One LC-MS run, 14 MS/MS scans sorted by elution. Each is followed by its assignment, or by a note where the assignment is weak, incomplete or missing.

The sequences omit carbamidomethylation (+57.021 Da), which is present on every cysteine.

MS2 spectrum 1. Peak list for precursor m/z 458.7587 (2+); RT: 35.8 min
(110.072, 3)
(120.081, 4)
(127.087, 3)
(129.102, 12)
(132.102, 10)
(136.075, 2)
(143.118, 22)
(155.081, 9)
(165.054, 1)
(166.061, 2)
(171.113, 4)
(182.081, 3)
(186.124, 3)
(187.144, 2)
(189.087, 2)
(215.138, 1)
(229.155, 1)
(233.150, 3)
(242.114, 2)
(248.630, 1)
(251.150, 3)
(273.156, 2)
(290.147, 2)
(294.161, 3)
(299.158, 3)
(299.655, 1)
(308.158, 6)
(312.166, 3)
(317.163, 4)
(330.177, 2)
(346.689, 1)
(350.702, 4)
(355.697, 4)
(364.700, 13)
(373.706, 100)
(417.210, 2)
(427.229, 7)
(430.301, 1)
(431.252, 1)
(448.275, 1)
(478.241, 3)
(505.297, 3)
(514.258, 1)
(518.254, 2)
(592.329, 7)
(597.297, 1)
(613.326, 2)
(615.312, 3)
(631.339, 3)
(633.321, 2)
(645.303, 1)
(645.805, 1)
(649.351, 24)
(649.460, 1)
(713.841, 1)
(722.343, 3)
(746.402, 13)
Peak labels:
ion	m/z
y1	132.10
y2	233.15
y4	448.28
y5	505.30
y6	592.33
y7	649.35
y8	746.40
y8^2	373.71
b2	171.11
y2-18	215.14
y4-17	431.25
y7-18	631.34
y8-18^2	364.70
a2	143.12
int(PG-28)	127.09
int(PG)	155.08
int(GK)	186.12
int(ST)	189.09
int(PGS)	242.11
int(SGK)	273.16
int(GSGK)	330.18
int(PGSGK)	427.23
int(PGSGKS)	514.26
Sequences that fit:
1. GLPGSGKSTL: confident, 99%
PTMs: none
Error: +0.3 ppm
Residues whose order the peaks leave open: G1-L2, K7-S8

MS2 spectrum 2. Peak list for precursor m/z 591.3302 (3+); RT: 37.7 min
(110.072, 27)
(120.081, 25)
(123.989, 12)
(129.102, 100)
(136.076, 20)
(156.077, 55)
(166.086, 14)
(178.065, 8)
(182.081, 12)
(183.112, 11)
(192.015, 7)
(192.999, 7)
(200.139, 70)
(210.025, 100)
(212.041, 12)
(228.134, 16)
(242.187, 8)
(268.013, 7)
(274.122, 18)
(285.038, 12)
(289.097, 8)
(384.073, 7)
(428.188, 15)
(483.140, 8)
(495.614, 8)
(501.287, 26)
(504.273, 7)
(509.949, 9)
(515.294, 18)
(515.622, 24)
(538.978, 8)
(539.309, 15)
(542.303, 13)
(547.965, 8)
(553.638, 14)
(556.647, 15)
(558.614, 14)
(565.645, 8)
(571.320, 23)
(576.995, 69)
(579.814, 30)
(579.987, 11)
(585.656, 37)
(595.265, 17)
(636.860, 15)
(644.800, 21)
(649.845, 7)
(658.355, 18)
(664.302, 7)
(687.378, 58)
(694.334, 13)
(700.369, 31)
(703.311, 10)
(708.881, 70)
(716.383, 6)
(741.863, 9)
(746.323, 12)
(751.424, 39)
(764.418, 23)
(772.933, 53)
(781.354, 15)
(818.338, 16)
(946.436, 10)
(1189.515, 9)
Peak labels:
ion	m/z
y4	504.27
y9^2	515.29
y10^2	579.81
y11^2	658.36
y12^2	708.88
y13^2	772.93
y13^3	515.62
b2	228.13
y11-17^2	649.85
y12-17^2	700.37
y13-17^2	764.42
a2	200.14
prec-17^3	585.66
Sequences that fit:
1. NLKTR[Deamidated]EGNVRVSREL: tentative, 40%
2. another sequence or form: tentative, 60%

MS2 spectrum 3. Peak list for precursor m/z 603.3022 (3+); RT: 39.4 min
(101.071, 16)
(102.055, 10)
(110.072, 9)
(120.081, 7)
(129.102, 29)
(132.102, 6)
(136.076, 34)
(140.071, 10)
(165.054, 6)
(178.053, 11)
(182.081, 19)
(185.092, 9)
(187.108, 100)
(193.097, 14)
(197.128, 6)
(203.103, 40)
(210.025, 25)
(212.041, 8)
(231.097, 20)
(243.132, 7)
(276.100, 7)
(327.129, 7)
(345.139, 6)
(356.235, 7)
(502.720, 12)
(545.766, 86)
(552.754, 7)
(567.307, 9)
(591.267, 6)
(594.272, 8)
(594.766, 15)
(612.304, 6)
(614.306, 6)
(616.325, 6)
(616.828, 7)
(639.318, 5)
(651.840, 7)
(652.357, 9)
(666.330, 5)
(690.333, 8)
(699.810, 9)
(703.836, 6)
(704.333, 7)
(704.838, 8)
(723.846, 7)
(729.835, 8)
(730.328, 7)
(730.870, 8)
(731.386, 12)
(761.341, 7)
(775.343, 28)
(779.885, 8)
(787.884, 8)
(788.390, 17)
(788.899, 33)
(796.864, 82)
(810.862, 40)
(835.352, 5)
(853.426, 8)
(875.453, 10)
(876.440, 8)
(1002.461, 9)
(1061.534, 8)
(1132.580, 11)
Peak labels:
ion	m/z
y1	132.10
y6	690.33
y8	875.45
y10	1061.53
y11	1132.58
y12^2	616.33
y13^2	651.84
y15^2	730.87
y16^2	788.39
b2	231.10
y16-17^2	779.89
a2	203.10
Q immonium	101.07
E immonium	102.06
y12^2 iso1	616.83
Sequences that fit:
1. TEDGTAVASVGKGQRCGL via the M+2 peak: fairly confident, 90%
PTMs: only the fixed ones
Residues whose order the peaks leave open: T1-E2, G4-T5, S9-V10, G11-K12, G13-G17

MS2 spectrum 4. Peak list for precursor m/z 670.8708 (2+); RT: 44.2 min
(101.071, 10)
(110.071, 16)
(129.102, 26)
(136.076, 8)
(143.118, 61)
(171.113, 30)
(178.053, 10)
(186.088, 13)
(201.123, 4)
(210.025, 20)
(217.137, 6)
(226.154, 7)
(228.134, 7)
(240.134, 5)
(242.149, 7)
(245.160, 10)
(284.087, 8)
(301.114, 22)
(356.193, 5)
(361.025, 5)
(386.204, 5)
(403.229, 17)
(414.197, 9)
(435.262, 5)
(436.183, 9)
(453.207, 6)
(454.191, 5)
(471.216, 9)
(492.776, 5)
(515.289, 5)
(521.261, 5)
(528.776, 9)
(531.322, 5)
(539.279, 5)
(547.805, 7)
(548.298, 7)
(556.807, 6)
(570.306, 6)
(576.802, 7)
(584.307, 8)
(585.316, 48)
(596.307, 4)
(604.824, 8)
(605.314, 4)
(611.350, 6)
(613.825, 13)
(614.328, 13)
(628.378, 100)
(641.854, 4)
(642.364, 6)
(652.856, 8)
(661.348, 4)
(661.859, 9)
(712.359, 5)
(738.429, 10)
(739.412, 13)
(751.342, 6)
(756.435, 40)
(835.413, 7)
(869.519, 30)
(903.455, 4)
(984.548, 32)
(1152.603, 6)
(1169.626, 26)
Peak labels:
ion	m/z
y3	403.23
y4	531.32
y5	628.38
y6	756.44
y7	869.52
y7^2	435.26
y8	984.55
y8^2	492.78
y9^2	556.81
y10	1169.63
y10^2	585.32
y11^2	641.85
b2	171.11
b3	228.13
b4	356.19
b5	471.22
b6	584.31
b7	712.36
b11^2	604.82
y3-17	386.20
y5-17	611.35
y6-18	738.43
y6-17	739.41
y9-18^2	547.81
y9-17^2	548.30
y10-17	1152.60
y10-17^2	576.80
b5-18	453.21
b5-17	454.19
b11-17^2	596.31
a2	143.12
prec-17^2	661.86
int(GQ)	186.09
int(PK)	226.15
int(IQ)	242.15
int(GQD)	301.11
int(IGQD)	414.20
Q immonium	101.07
Sequences that fit:
1. GIGQDIQPKRDL via the M+1 peak: confident, 99%
PTMs: none
Residues whose order the peaks leave open: R10-D11

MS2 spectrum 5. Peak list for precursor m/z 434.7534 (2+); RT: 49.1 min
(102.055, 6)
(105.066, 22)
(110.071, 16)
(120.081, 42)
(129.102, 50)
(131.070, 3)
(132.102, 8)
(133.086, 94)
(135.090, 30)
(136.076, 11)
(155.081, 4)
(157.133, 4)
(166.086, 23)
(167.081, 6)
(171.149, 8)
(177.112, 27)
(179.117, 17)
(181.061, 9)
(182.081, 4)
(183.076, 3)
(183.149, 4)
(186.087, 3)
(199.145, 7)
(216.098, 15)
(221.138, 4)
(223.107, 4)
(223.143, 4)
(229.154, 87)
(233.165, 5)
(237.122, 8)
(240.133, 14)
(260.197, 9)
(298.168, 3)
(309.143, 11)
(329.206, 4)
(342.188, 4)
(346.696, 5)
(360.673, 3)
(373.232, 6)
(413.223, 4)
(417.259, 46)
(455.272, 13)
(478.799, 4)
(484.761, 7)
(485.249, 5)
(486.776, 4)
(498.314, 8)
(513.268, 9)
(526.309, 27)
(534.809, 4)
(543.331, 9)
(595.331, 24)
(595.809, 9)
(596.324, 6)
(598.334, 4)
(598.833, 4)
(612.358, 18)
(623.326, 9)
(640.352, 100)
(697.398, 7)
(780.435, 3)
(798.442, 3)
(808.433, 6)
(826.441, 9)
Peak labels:
ion	m/z
y1	132.10
y2	229.15
b3	342.19
b4	455.27
b5	526.31
b6	640.35
b6-17	623.33
a5	498.31
a6	612.36
Sequences that fit:
1. RNALANPL: confident, 99%
PTMs: none
Error: -0.5 ppm
Residues whose order the peaks leave open: R1-A3

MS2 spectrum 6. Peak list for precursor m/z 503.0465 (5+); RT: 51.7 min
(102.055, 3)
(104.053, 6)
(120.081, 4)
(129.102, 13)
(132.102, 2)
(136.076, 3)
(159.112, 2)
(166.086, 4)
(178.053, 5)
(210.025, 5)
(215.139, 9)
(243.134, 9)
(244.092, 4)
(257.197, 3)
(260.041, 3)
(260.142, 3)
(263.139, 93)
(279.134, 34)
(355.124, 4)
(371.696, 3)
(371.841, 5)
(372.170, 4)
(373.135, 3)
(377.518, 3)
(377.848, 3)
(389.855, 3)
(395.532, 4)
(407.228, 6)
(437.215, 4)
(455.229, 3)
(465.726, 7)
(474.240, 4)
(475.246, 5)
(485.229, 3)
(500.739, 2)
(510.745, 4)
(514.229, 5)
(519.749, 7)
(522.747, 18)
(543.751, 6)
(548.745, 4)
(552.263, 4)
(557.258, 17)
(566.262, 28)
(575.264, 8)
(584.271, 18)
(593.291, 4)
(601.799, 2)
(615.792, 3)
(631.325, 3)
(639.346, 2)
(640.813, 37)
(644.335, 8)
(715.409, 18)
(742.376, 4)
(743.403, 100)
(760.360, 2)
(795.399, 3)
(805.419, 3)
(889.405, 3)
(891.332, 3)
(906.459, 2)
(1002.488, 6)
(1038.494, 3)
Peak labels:
ion	m/z
y2	279.13
y3	407.23
y6	795.40
y7^2	455.23
y8	1038.49
y8^2	519.75
y9^2	584.27
y10^2	640.81
b6	742.38
b6^2	371.70
b7^2	437.22
b8^2	465.73
b9^2	522.75
b10^2	566.26
b10^3	377.85
b11^2	615.79
y8-18^2	510.75
y9-18^2	575.26
b9-17^2	514.23
b10-18^2	557.26
int(EEN-18)	355.12
int(EEN)	373.14
E immonium	102.06
M immonium	104.05
Y immonium	136.08
Sequences that fit:
1. KNRDVEMGNSVIEENEMKKPY via the M+1 peak: confident, 99%
PTMs: none
Residues whose order the peaks leave open: K1-E6, E16-K18, P20-Y21

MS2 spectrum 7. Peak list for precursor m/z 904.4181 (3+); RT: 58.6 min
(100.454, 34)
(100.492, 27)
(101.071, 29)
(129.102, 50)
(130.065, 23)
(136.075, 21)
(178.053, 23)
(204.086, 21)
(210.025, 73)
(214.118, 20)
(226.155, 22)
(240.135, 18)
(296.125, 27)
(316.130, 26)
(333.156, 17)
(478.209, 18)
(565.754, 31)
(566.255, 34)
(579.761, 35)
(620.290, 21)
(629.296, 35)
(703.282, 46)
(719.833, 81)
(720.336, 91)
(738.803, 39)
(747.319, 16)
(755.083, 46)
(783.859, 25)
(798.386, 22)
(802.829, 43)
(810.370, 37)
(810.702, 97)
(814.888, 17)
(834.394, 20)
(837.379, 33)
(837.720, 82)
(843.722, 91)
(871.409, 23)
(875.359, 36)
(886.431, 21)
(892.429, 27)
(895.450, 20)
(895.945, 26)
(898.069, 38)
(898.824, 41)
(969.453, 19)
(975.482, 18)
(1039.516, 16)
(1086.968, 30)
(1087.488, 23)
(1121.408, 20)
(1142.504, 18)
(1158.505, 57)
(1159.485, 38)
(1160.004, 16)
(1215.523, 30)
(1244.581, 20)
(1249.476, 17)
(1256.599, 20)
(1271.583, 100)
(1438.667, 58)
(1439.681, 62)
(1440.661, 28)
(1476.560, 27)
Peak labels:
ion	m/z
y7	969.45
y11	1438.67
y11^2	719.83
b2	214.12
b7	875.36
b9	1158.51
b9^2	579.76
b10	1271.58
b8-17^2	478.21
b18-17^2	1142.50
prec-17^3	898.07
Y immonium	136.08
y11^2 iso1	720.34
y11 iso1	1439.68
Sequences that fit:
1. VNCDRETPWLPKEDCRDEKVY via the M+2 peak: fairly confident, 90%
PTMs: only the fixed ones
Residues whose order the peaks leave open: V1-N2, C3-T7, P8-W9, P11-D14, C15-Y21

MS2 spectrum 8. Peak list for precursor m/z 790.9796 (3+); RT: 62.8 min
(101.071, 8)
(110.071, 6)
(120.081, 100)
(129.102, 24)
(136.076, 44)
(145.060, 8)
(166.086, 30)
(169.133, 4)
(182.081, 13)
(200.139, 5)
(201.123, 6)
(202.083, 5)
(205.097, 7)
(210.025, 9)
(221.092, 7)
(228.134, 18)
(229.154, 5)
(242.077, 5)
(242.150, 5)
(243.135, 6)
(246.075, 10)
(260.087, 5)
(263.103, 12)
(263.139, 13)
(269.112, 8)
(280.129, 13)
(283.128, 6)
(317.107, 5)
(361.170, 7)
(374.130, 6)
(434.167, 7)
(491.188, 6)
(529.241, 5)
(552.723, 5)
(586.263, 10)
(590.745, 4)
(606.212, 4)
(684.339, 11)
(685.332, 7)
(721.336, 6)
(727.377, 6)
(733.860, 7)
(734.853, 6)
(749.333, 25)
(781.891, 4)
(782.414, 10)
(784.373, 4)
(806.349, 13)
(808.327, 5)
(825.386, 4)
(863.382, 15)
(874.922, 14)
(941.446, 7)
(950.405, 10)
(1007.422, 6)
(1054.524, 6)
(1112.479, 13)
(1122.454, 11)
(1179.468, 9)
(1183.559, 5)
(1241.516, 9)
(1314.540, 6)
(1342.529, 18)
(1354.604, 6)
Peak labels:
ion	m/z
y1	166.09
y2	280.13
b3	202.08
b7	529.24
b8	586.26
b9	749.33
b10	806.35
b11	863.38
b12	950.41
b13	1007.42
b14	1122.45
b15	1179.47
b16	1342.53
y2-17	263.10
b14-18^2	552.72
a9	721.34
a16	1314.54
int(GS)	145.06
int(GF)	205.10
int(GY)	221.09
int(SGD-18)	242.08
int(SGD)	260.09
int(GSGD)	317.11
int(NDGS)	374.13
int(FGND)	434.17
F immonium	120.08
Y immonium	136.08
Sequences that fit:
1. GGSRGGGGYGGSGDGYN[Deamidated]GFGNDGSNF: leaning, 65%
2. GGSRGGGGYGGSGDGYNGFGN[Deamidated]DGSNF: doubtful, 20%
3. another sequence or form: doubtful, 15%

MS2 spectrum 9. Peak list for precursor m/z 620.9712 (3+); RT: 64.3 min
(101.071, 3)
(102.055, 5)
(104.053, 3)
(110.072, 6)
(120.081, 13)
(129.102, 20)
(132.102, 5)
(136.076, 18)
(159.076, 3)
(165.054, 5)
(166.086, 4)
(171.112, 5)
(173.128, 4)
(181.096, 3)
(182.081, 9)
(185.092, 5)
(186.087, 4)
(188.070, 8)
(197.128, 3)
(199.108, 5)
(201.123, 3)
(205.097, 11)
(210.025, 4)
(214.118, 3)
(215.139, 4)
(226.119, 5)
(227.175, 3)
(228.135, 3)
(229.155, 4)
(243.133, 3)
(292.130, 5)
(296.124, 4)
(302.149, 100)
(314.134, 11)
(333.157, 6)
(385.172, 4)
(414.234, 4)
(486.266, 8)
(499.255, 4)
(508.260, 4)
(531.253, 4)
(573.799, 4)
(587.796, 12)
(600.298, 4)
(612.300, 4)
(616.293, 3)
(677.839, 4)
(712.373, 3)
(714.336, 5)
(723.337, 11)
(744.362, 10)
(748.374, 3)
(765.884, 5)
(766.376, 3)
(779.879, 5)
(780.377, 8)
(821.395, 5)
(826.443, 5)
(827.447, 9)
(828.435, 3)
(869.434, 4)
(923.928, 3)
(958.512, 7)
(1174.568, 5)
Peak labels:
ion	m/z
y1	205.10
y2	302.15
b4	486.27
b9^2	531.25
b10^2	587.80
b13^2	744.36
b14^2	779.88
b12-18^2	677.84
int(PTD-18)	296.12
int(PTD)	314.13
int(M[Oxidation]GK)	333.16
int(PTDA)	385.17
E immonium	102.06
M immonium	104.05
b14^2 iso1	780.38
Sequences that fit:
1. RTIDNM[Oxidation]GKEIPTDAPW via the M+1 peak: fairly confident, 90%
PTMs: oxidation on M6
Residues whose order the peaks leave open: R1-D4, N5-E9, P11-D13

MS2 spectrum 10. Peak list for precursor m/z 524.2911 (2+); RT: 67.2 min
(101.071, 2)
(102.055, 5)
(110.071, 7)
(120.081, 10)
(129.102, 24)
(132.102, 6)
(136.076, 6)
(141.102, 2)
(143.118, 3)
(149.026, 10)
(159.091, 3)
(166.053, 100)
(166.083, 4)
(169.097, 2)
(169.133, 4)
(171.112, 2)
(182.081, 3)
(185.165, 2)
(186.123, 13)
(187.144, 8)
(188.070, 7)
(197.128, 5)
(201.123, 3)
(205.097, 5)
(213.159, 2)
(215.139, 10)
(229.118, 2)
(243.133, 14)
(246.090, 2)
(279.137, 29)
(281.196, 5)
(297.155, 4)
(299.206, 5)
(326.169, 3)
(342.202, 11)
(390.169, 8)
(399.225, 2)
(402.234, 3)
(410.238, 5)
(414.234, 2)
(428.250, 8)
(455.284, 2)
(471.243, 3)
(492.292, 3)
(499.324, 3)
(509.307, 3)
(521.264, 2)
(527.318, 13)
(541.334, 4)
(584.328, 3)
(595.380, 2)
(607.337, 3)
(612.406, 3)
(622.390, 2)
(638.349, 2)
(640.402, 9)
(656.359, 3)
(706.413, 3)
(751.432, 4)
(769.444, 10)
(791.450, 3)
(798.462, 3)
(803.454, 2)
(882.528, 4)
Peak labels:
ion	m/z
y1	166.05
y2	279.14
y4	521.26
b2	186.12
b3	299.21
b4	428.25
b5	527.32
b6	640.40
b7	769.44
b8	882.53
y2-64	215.14
y3-18	390.17
y7-64	798.46
b2-17	169.10
b3-18	281.20
b4-18	410.24
b5-18	509.31
b6-18	622.39
b7-18	751.43
a5	499.32
a6	612.41
prec-64^2	492.29
int(VI-28)	185.17
int(EV-28)	201.12
int(VI)	213.16
int(EV)	229.12
int(IE)	243.13
int(IEV)	342.20
int(IEVI)	455.28
int(EVIE)	471.24
E immonium	102.06
Sequences that fit:
1. GKIEVIEIM[Oxidation]: confident, 99%
PTMs: oxidation on M9
Error: -0.5 ppm
Residues whose order the peaks leave open: G1-K2

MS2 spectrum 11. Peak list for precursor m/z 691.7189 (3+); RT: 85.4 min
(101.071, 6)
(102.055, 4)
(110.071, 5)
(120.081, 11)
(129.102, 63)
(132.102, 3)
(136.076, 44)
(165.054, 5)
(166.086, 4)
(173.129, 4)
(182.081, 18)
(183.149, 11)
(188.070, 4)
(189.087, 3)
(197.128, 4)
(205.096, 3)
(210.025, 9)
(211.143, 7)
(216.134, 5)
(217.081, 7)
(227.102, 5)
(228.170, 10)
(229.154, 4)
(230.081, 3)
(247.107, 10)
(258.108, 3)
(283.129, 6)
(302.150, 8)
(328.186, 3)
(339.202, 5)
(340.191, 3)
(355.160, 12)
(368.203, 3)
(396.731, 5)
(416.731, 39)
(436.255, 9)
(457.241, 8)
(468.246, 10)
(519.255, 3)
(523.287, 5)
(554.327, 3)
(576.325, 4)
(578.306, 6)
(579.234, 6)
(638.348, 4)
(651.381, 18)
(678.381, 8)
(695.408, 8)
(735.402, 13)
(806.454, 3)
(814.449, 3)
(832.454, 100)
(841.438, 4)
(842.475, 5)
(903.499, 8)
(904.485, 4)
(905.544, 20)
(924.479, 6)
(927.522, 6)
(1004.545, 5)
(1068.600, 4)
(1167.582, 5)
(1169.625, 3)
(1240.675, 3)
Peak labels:
ion	m/z
y1	182.08
y5	638.35
y6	735.40
y6^2	368.20
y7	832.45
y7^2	416.73
y8	903.50
y9	1004.55
b2	228.17
b6	695.41
b7^2	396.73
b8	905.54
b9	1068.60
b11	1240.68
y7-18	814.45
b2-17	211.14
b4-18	436.26
b6-17	678.38
b6-18^2	339.20
b10-18^2	576.33
int(SK)	216.13
int(PE)	227.10
int(EQ)	258.11
int(PEQ)	355.16
int(PEQL)	468.25
int(PPLQS)	523.29
int(PLQSK)	554.33
int(PPLQSK)	651.38
Q immonium	101.07
E immonium	102.06
Y immonium	136.08
Sequences that fit:
1. VKPEQLPIYTAPPLQSKY via the M+1 peak: confident, 99%
PTMs: none
Residues whose order the peaks leave open: V1-K2, P3-L6, L14-K17

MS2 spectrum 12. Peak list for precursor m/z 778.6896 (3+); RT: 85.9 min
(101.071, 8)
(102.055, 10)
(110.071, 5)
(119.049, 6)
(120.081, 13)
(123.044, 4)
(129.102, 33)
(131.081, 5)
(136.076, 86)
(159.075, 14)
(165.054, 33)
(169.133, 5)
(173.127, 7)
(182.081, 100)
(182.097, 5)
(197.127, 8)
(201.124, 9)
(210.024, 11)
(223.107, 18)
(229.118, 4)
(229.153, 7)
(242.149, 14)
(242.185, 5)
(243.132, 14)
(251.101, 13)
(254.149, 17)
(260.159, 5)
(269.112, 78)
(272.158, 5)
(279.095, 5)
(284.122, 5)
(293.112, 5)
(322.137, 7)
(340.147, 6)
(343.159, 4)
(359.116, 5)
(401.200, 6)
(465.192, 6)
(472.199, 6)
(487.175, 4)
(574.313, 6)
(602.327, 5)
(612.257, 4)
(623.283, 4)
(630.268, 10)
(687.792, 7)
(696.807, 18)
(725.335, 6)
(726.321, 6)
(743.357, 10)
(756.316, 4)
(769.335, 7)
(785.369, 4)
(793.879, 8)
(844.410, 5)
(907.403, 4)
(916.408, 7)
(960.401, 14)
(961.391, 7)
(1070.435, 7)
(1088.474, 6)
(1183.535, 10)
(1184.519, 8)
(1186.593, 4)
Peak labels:
ion	m/z
y1	182.08
y2	269.11
y3	340.15
b2	159.08
b3	272.16
b4	401.20
b6	630.27
b7	743.36
b11	1186.59
b15^2	793.88
y2-18	251.10
y3-18	322.14
b3-18	254.15
b6-18	612.26
b7-18	725.34
b7-17	726.32
b15-17^2	785.37
b17-17^2	907.40
a2	131.08
int(SL-28)	173.13
int(SL)	201.12
int(DI)	229.12
int(IK)	242.19
int(LE)	243.13
int(DY)	279.10
int(NDI)	343.16
int(END)	359.12
int(LEND)	472.20
int(NQED)	487.18
Q immonium	101.07
E immonium	102.06
F immonium	120.08
Y immonium	136.08
Sequences that fit:
1. ASLENDIKPAFGTNQEDYASY via the M+1 peak: fairly confident, 95%
PTMs: none
Residues whose order the peaks leave open: A1-S2, N5-D6, K8-F11, G12-Q15, E16-Y18

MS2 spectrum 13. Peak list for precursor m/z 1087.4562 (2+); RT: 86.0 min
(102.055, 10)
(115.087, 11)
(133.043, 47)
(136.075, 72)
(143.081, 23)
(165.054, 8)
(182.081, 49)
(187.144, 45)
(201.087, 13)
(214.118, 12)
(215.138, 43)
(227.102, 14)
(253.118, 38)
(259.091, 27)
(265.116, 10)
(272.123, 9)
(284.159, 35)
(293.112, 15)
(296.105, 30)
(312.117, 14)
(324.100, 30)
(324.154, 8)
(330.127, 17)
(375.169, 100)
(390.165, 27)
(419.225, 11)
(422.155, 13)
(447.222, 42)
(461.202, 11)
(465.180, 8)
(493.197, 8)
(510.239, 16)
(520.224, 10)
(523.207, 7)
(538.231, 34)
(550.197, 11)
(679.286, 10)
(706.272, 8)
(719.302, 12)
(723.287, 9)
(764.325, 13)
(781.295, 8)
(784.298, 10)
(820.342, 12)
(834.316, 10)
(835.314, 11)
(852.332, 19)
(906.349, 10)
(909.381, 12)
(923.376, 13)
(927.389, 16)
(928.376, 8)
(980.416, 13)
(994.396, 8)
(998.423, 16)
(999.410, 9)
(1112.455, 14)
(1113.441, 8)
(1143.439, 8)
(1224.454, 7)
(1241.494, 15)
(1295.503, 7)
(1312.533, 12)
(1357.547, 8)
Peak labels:
ion	m/z
y1	182.08
y2	253.12
y3	324.15
b2	215.14
b3	375.17
b4	538.23
b6	764.33
b7	927.39
b8	998.42
b4-18	520.22
b7-18	909.38
b8-18	980.42
a2	187.14
a4	510.24
int(AA-28)	115.09
int(AA)	143.08
int(EA)	201.09
int(AAA)	214.12
int(PE)	227.10
int(EE)	259.09
int(TY)	265.12
int(EAA)	272.12
int(EY)	293.11
int(CY-28)	296.11
int(EEA-18)	312.12
int(CY)	324.10
int(EEA)	330.13
int(YPE)	390.17
int(YEE)	422.16
int(PEYA)	461.20
int(CYPE)	550.20
E immonium	102.06
C(cam) immonium	133.04
Y immonium	136.08
Sequences that fit:
1. TICYPEYAGSNTYEEAAAY via the M+1 peak: confident, 99%
PTMs: only the fixed ones
Residues whose order the peaks leave open: T1-I2, P5-E6, G9-A16

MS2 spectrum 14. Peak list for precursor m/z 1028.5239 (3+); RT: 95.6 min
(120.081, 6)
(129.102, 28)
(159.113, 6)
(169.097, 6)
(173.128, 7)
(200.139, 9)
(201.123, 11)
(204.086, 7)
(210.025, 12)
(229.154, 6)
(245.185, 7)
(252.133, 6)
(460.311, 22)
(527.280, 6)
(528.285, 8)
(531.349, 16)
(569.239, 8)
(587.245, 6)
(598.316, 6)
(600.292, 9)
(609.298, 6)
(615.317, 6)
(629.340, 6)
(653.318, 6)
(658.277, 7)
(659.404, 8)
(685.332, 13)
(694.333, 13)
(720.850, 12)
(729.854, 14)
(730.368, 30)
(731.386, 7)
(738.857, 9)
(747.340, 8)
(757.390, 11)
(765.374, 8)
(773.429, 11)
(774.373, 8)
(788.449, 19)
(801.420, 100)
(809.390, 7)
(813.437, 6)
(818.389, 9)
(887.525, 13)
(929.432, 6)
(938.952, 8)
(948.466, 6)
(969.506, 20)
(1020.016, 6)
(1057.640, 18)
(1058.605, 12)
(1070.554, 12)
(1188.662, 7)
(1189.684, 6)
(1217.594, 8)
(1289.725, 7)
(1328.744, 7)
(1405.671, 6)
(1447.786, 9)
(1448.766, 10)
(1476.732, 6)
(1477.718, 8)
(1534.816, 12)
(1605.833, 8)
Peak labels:
ion	m/z
y2	245.19
y4	460.31
y5	531.35
y6	659.40
y7	788.45
y8	887.53
y10	1057.64
y11	1188.66
y12	1289.73
y14	1447.79
y15	1534.82
y16	1605.83
b5	528.29
b6	629.34
b8	801.42
b10	969.51
b11	1070.55
b12	1217.59
b12^2	609.30
b14	1405.67
b15	1476.73
b15^2	738.86
b16^2	774.37
b2-18	169.10
b12-18^2	600.29
b14-18^2	694.33
b15-18^2	729.85
b16-18^2	765.37
b17-17^2	809.39
b20-17^2	938.95
a2	159.11
a8	773.43
int(SL-28)	173.13
int(AK)	200.14
int(SL)	201.12
Sequences that fit:
1. SVGRQTTAPATM[Oxidation]STAASGTTMGLVEQAKSLL via the M+2 peak: confident, 99%
PTMs: oxidation on M12
Residues whose order the peaks leave open: S1-Q5, T7-A8, P9-A10, S13-T14, G18-T19, G22-L23, K28-S29

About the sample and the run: The material is from Homo sapiens. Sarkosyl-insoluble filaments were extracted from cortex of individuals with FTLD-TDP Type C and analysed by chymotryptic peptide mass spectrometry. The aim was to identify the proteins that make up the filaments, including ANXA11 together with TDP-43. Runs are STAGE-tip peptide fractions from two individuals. Conditions of this sample: material: prefrontal cortex, sarkosyl-insoluble filament extract; clinical group: FTLD-TDP type C; extract: sarkosyl-insoluble, chymotrypsin digest; fraction: 2. The protease used was chymotrypsin. The measurements used Q Exactive Plus as the mass spectrometer and HCD for fragmentation.